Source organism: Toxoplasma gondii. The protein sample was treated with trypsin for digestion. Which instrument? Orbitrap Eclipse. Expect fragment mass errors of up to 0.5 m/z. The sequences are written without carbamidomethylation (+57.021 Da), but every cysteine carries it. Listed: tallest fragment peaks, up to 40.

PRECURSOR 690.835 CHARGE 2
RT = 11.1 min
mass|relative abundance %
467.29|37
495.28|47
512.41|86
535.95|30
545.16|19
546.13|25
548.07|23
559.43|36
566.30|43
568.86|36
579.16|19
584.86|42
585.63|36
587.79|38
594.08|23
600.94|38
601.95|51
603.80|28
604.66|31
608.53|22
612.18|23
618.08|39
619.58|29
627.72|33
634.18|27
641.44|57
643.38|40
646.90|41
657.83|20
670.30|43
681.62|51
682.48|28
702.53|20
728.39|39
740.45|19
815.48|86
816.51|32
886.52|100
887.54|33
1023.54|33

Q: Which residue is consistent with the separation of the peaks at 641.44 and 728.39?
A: Peak-to-peak difference 86.95; matches serine (S), residue mass 87.03.

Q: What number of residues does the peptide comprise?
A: Residues: 15.

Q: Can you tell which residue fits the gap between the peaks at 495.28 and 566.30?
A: The distance between the peaks is 71.02, which fits the residue mass of alanine (A), 71.04.

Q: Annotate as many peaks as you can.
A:
ion	m/z
y6	641.44
y7	728.39
y8	815.48
y9	886.52
y10	1023.54
y10++	512.41
y11++	548.07
b6	495.28
b7	566.30
b9	740.45
b14++	603.80
prec-H2O++	681.62
y8 isotope	816.51
y9 isotope	887.54

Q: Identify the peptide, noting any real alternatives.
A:
1) GASAAHASSPPANSR	99%

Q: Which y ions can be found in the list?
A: y6, y7, y8, y9, y10 and y11.

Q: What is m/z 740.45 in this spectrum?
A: m/z 740.45 corresponds to b9, i.e. the first 9 residues (GASAAHASS), charge 1+.

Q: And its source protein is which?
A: AAA family protein (TGME49_211690, S8GHS9), residues 319 to 333.

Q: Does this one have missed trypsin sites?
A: None present.